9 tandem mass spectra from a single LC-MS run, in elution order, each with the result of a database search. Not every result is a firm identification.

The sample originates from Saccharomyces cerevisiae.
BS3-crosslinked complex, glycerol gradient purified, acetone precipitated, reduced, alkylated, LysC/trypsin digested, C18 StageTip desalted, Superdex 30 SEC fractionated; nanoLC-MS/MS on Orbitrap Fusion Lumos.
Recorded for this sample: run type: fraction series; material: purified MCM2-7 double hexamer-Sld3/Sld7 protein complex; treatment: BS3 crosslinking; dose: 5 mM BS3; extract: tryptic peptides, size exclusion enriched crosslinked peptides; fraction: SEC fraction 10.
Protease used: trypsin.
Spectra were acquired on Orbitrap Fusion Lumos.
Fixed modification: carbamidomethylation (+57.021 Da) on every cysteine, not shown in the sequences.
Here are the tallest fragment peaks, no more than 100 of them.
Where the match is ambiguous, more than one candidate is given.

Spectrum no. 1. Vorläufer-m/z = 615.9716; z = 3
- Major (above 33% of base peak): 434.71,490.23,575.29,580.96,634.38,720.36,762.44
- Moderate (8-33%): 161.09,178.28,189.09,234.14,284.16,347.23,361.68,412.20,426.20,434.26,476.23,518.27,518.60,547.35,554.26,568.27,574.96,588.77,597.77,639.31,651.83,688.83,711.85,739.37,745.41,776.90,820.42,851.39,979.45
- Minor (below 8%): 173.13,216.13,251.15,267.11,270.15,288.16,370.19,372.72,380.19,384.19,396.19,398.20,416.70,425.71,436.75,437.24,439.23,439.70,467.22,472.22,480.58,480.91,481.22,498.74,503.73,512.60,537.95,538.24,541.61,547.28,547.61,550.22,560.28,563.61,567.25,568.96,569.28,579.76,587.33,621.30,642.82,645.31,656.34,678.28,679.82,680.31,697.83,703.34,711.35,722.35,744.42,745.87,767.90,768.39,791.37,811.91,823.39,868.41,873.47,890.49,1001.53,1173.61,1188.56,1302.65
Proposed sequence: unassigned

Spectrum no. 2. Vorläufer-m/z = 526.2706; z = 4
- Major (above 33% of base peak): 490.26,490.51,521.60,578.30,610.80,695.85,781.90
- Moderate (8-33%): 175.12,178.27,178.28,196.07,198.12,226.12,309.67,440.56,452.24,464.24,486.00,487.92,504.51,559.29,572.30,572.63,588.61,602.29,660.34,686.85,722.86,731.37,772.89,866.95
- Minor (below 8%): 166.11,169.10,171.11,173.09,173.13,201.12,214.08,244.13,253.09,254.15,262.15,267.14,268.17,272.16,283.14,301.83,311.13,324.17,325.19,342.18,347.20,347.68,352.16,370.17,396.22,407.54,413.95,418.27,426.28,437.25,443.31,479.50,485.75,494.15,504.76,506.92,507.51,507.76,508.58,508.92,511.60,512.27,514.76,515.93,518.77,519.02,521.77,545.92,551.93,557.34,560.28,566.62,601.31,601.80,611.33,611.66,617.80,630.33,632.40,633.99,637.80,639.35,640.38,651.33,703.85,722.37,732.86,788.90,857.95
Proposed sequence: GS[Dehydrated]SGVGLTAAVTTDRETGERR
Match confidence: tentative, 45%
Next best: GSS[Dehydrated]GVGLTAAVTTDRETGERR [tentative, 45%]
Peak assignments for the first candidate:
m/z 175.12: y1
m/z 166.11: y2^2+
m/z 309.67: y5^2+
m/z 452.24: y7^2+
m/z 301.83: y7^3+
m/z 560.28: y9^2+
m/z 610.80: y10^2+
m/z 407.54: y10^3+
m/z 660.34: y11^2+
m/z 440.56: y11^3+
m/z 695.85: y12^2+
m/z 464.24: y12^3+
m/z 731.37: y13^2+
m/z 487.92: y13^3+
m/z 781.90: y14^2+
m/z 521.60: y14^3+
m/z 559.29: y15^3+
m/z 866.95: y16^2+
m/z 578.30: y16^3+
m/z 611.33: y17^3+
m/z 630.33: y18^3+
m/z 214.08: b3
m/z 370.17: b5
m/z 601.31: y5-NH3
m/z 601.80: y10-H2O^2+
m/z 602.29: y10-NH3^2+
m/z 651.33: y11-H2O^2+
m/z 686.85: y12-H2O^2+
m/z 722.37: y13-H2O^2+
m/z 722.86: y13-NH3^2+
m/z 772.89: y14-H2O^2+
m/z 857.95: y16-H2O^2+
m/z 196.07: b3-H2O
m/z 253.09: b4-H2O
m/z 352.16: b5-H2O
m/z 342.18: a5
m/z 521.77: precursor-H2O^4+
m/z 171.11: internal-GL
m/z 173.09: internal-TA
m/z 173.13: internal-VT-CO
m/z 201.12: internal-VT
m/z 226.12: internal-SGV-H2O
m/z 244.13: internal-SGV
m/z 254.15: internal-GLT-H2O
m/z 272.16: internal-GLT
m/z 611.66: y17^3+ M+1

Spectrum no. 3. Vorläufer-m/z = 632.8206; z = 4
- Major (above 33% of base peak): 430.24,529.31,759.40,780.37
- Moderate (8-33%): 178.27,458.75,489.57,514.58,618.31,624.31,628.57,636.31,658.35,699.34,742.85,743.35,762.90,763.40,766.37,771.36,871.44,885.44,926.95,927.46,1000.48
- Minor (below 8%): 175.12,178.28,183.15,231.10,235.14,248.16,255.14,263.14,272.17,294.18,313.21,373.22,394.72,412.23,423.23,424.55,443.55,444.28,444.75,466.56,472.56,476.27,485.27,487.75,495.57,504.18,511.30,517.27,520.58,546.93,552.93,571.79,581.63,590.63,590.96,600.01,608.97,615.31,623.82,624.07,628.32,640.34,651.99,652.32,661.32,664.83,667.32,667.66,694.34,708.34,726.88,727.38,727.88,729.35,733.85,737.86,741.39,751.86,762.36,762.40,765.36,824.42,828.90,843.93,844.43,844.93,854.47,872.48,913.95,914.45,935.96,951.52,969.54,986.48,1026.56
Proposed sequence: RREHLH[Oxidation]APEEGSSGPLTEVGTPR
Match confidence: doubtful, 35%
Next best: RREH[Oxidation]LHAPEEGSSGPLTEVGTPR [doubtful, 35%]; something else [doubtful, 30%]
Peak assignments for the first candidate:
m/z 175.12: y1
m/z 272.17: y2
m/z 373.22: y3
m/z 430.24: y4
m/z 529.31: y5
m/z 658.35: y6
m/z 759.40: y7
m/z 872.48: y8
m/z 969.54: y9
m/z 485.27: y9^2+
m/z 1026.56: y10
m/z 313.21: b2
m/z 423.23: b6^2+
m/z 458.75: b7^2+
m/z 571.79: b9^2+
m/z 636.31: b10^2+
m/z 424.55: b10^3+
m/z 664.83: b11^2+
m/z 443.55: b11^3+
m/z 708.34: b12^2+
m/z 472.56: b12^3+
m/z 751.86: b13^2+
m/z 780.37: b14^2+
m/z 520.58: b14^3+
m/z 828.90: b15^2+
m/z 552.93: b15^3+
m/z 885.44: b16^2+
m/z 590.63: b16^3+
m/z 935.96: b17^2+
m/z 624.31: b17^3+
m/z 1000.48: b18^2+
m/z 667.32: b18^3+
m/z 255.14: y2-NH3
m/z 412.23: y4-H2O
m/z 511.30: y5-H2O
m/z 640.34: y6-H2O
m/z 741.39: y7-H2O
m/z 854.47: y8-H2O
m/z 951.52: y9-H2O
m/z 476.27: y9-H2O^2+
m/z 699.34: b12-H2O^2+
m/z 742.85: b13-H2O^2+
m/z 771.36: b14-H2O^2+
m/z 926.95: b17-H2O^2+
m/z 927.46: b17-NH3^2+
m/z 628.32: precursor-H2O^4+
m/z 628.57: precursor-NH3^4+
m/z 231.10: internal-TE
m/z 590.96: b16^3+ M+1
m/z 667.66: b18^3+ M+1
m/z 743.35: b13-H2O^2+ M+1

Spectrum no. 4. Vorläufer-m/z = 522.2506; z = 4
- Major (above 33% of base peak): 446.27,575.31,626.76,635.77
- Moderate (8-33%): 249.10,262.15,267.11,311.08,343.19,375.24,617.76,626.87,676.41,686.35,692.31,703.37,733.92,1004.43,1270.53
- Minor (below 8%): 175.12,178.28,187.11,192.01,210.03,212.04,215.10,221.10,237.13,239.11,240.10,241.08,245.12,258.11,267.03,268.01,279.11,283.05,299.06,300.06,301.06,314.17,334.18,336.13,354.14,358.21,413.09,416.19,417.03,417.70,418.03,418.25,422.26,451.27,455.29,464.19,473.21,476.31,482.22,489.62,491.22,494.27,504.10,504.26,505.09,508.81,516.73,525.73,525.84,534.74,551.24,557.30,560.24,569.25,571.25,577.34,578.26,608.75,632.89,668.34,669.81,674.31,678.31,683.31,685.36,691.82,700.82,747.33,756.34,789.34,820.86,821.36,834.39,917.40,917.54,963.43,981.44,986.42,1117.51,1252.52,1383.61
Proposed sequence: EHSQDRVESSDIQEALSR
Match confidence: confident, 99%
Peak assignments:
m/z 175.12: y1
m/z 262.15: y2
m/z 375.24: y3
m/z 446.27: y4
m/z 575.31: y5
m/z 703.37: y6
m/z 267.11: b2
m/z 354.14: b3
m/z 981.44: b8
m/z 491.22: b8^2+
m/z 534.74: b9^2+
m/z 578.26: b10^2+
m/z 1270.53: b11
m/z 635.77: b11^2+
m/z 1383.61: b12
m/z 692.31: b12^2+
m/z 756.34: b13^2+
m/z 820.86: b14^2+
m/z 245.12: y2-NH3
m/z 358.21: y3-NH3
m/z 557.30: y5-H2O
m/z 685.36: y6-H2O
m/z 686.35: y6-NH3
m/z 343.19: y6-H2O^2+
m/z 249.10: b2-H2O
m/z 336.13: b3-H2O
m/z 464.19: b4-H2O
m/z 834.39: b7-H2O
m/z 417.70: b7-H2O^2+
m/z 963.43: b8-H2O
m/z 482.22: b8-H2O^2+
m/z 525.73: b9-H2O^2+
m/z 569.25: b10-H2O^2+
m/z 1252.52: b11-H2O
m/z 626.76: b11-H2O^2+
m/z 683.31: b12-H2O^2+
m/z 747.33: b13-H2O^2+
m/z 239.11: a2
m/z 240.10: internal-QE-H2O
m/z 258.11: internal-QE
m/z 314.17: internal-EAL
m/z 821.36: b14^2+ M+1

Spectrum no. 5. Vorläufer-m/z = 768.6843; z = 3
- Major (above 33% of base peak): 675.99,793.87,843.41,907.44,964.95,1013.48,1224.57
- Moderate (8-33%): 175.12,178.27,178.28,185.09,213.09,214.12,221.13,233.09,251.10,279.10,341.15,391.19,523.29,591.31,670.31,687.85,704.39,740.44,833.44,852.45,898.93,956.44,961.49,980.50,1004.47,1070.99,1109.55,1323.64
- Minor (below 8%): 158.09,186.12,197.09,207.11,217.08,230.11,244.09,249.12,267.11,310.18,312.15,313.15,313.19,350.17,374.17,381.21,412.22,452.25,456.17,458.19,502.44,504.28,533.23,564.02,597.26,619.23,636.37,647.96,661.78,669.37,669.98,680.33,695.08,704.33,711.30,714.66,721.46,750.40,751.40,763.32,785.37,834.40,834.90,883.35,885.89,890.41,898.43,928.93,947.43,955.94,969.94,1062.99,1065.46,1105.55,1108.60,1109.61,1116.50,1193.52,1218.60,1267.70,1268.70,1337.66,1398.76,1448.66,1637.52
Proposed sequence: YDPDQVD[Dehydrated]DREQQELSLSER
Match confidence: tentative, 45%
Next best: YDPDQVDD[Dehydrated]REQQELSLSER [tentative, 45%]
Peak assignments for the first candidate:
m/z 175.12: y1
m/z 391.19: y3
m/z 504.28: y4
m/z 591.31: y5
m/z 704.39: y6
m/z 833.44: y7
m/z 961.49: y8
m/z 1218.60: y10
m/z 687.85: y11^2+
m/z 793.87: y13^2+
m/z 843.41: y14^2+
m/z 907.44: y15^2+
m/z 964.95: y16^2+
m/z 1013.48: y17^2+
m/z 675.99: y17^3+
m/z 1070.99: y18^2+
m/z 279.10: b2
m/z 619.23: b5
m/z 1065.46: b18^2+
m/z 158.09: y1-NH3
m/z 374.17: y3-NH3
m/z 785.37: y13-NH3^2+
m/z 834.40: y14-H2O^2+
m/z 834.90: y14-NH3^2+
m/z 898.43: y15-H2O^2+
m/z 898.93: y15-NH3^2+
m/z 955.94: y16-H2O^2+
m/z 956.44: y16-NH3^2+
m/z 1004.47: y17-H2O^2+
m/z 251.10: a2
m/z 185.09: internal-DP-CO
m/z 197.09: internal-VD[Dehydrated]
m/z 213.09: internal-DP
m/z 217.08: internal-SE
m/z 244.09: internal-DQ
m/z 341.15: internal-PDQ
m/z 456.17: internal-DPDQ

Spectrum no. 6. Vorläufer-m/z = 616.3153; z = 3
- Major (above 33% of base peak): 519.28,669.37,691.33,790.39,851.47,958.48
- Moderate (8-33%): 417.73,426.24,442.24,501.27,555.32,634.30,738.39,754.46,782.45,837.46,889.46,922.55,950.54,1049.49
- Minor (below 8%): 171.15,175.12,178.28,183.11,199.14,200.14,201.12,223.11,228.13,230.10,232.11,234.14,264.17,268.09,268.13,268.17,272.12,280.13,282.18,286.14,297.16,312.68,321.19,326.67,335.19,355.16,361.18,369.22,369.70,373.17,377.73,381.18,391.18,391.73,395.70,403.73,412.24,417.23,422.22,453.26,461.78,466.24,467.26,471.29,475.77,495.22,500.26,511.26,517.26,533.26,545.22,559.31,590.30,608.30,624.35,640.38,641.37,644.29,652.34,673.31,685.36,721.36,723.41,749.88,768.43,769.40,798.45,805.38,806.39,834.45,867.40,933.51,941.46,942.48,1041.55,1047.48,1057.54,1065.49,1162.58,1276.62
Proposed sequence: no reliable match

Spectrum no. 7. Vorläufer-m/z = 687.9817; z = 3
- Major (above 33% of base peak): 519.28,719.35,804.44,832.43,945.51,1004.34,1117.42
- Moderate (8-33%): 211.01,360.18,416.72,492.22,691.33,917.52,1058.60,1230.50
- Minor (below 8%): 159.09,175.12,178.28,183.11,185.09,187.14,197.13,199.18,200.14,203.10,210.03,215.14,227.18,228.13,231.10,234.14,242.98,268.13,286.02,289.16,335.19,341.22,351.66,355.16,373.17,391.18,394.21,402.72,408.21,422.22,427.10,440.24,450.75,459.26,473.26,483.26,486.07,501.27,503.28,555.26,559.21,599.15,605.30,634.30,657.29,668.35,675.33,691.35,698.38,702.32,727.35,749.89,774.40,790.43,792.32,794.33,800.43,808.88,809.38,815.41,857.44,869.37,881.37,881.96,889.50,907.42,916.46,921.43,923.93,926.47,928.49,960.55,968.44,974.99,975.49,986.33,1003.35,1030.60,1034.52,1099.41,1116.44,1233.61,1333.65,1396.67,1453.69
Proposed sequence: no peptide assigned

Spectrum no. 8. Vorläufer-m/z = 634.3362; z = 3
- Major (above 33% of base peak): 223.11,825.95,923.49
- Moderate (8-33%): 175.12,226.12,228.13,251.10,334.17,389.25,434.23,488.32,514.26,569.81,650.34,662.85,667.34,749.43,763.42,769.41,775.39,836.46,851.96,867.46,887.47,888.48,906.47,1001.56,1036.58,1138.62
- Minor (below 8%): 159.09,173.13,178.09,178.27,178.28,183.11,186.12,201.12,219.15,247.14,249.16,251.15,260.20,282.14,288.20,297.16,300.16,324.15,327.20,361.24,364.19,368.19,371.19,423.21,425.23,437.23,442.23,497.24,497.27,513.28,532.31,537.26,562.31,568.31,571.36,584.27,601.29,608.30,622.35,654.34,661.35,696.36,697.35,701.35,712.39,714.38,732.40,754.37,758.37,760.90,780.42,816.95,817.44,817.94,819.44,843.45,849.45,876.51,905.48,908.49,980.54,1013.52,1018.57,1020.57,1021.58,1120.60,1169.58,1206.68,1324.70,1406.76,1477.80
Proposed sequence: SYLNVWHLINEGNTLK
Match confidence: confident, 99%
Peak assignments:
m/z 260.20: y2
m/z 361.24: y3
m/z 532.31: y5
m/z 661.35: y6
m/z 775.39: y7
m/z 888.48: y8
m/z 1001.56: y9
m/z 1138.62: y10
m/z 569.81: y10^2+
m/z 1324.70: y11
m/z 662.85: y11^2+
m/z 712.39: y12^2+
m/z 769.41: y13^2+
m/z 825.95: y14^2+
m/z 251.10: b2
m/z 364.19: b3
m/z 1013.52: b8
m/z 758.37: y7-NH3
m/z 1120.60: y10-H2O
m/z 654.34: y11-NH3^2+
m/z 760.90: y13-NH3^2+
m/z 816.95: y14-H2O^2+
m/z 817.44: y14-NH3^2+
m/z 223.11: a2
m/z 327.20: internal-LNV
m/z 423.21: internal-VWH
m/z 437.23: internal-WHL
m/z 513.28: internal-LNVW
m/z 537.26: internal-NVWH
m/z 159.09: immonium W

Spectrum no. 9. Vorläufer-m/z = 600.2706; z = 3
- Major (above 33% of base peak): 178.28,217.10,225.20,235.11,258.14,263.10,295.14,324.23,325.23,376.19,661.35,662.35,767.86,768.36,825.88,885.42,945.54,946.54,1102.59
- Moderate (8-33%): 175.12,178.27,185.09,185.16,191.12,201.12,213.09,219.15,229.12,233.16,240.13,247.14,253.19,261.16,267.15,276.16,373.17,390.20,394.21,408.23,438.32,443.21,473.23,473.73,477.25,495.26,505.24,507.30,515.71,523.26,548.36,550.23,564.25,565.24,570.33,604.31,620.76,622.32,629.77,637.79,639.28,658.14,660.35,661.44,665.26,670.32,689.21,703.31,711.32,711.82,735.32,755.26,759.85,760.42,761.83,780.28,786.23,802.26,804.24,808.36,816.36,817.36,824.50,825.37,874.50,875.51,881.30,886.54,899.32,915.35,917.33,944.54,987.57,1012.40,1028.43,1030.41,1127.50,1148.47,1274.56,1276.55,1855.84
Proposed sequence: FDLFFVILDDCNEK + an aluminium ion in place of three protons (+23.958 Da) (site open)
Match confidence: fairly confident, 90%
Peak assignments:
m/z 276.16: y2
m/z 390.20: y3
m/z 550.23: y4
m/z 665.26: y5
m/z 804.24: y6
m/z 917.33: y7
m/z 1030.41: y8
m/z 515.71: y8^2+
m/z 565.24: y9^2+
m/z 1276.55: y10
m/z 263.10: b2
m/z 376.19: b3
m/z 523.26: b4
m/z 670.32: b5
m/z 258.14: y2-H2O
m/z 373.17: y3-NH3
m/z 786.23: y6-H2O
m/z 899.32: y7-H2O
m/z 1012.40: y8-H2O
m/z 629.77: y10-H2O^2+
m/z 703.31: y11-H2O^2+
m/z 759.85: y12-H2O^2+
m/z 817.36: y13-H2O^2+
m/z 505.24: b4-H2O
m/z 235.11: a2
m/z 495.26: a4
m/z 394.21: internal-FFV
m/z 408.23: internal-LFF
m/z 507.30: internal-LFFV